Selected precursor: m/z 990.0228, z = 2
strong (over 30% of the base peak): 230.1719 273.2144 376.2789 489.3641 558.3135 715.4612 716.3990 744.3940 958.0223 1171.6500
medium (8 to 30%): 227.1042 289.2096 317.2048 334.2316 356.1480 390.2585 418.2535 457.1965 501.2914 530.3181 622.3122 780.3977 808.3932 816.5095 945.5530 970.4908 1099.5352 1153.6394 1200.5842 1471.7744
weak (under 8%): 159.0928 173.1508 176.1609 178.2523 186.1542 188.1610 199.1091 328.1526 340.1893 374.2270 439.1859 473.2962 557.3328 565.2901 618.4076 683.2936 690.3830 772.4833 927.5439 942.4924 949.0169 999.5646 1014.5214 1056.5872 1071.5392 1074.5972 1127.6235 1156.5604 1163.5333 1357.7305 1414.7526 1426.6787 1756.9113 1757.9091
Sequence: (tmt)-STM(ox)GWPEETPELK(tmt)
Chance of being right: 0.99
Elemental formula: C82[13C]8H141N17[15N]2O28S; Theoretical neutral mass: 1978.0123 Da; Precursor mass error: +9.5 ppm; Matched intensity: 76%; Cleavages seen: 12 of 12; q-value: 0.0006; Source protein: Valine--tRNA ligase (valS, B8FVG4); Position in protein: 464-476; Protein's organism: Desulfitobacterium hafniense; Precursor neutral mass: 1978.031 Da
Peak identities:
- 715.4612: y4
- 1171.6500: y8
- 230.1719: tag ion
- 744.3940: b5-64
- 558.3135: b4-64
- 376.2789: y1
- 489.3641: y2
- 958.0223: p-64^2+
- 816.5095: y5
- 418.2535: b2
- 780.3977: a5
- 317.2048: b1
- 1099.5352: b8-64
- 227.1042: int PE
- 390.2585: a2
- 501.2914: b3-64
- 945.5530: y6
- 970.4908: b7-64
- 622.3122: b4
- 1200.5842: b9-64
- 808.3932: b5
- 457.1965: int PEET
- 356.1480: int PEE
- 289.2096: a1
- 1153.6394: y8-18
- 1074.5972: y7
- 199.1091: int TP
- 565.2901: b3
- 159.0928: imm W
- 927.5439: y6-18
- 1414.7526: y10
- 1426.6787: b11-64
- 618.4076: y3
- 340.1893: int PEL
- 683.2936: int PEETPE
- 1357.7305: y9
- 1163.5333: b8
- 328.1526: int ETP
- 1056.5872: y7-18

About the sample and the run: The sample comes from Desulfitobacterium hafniense DCB-2. Experimental condition: strain: DCB-2; material: cells; extract: OFF-Gel peptide fraction; fraction: 01. The peptides result from digestion with trypsin. Measured on Orbitrap Fusion Lumos (HCD).